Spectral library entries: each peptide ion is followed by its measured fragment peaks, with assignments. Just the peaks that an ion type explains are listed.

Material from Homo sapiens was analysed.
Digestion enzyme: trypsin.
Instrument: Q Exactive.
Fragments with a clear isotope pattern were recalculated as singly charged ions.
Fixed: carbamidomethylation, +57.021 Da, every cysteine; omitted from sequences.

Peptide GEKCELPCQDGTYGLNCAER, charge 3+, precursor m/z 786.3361
175.118:0.27 y1; 386.147:0.10 PCQ internal; 403.164:0.12 CEL internal; 501.175:0.24 PCQD internal; 531.255:0.22 KCEL internal
535.228:0.12 y4; 604.235:0.12 b5; 649.267:0.43 y5; 689.326:0.10 a6; 717.319:0.55 b6
762.360:0.09 y6; 812.331:0.07 y14-NH3 2+; 819.379:1.00 y7; 820.835:0.20 y14 2+; 982.434:0.57 y8
1140.504:0.29 y10; 1255.524:0.32 y11
Certainty: almost certain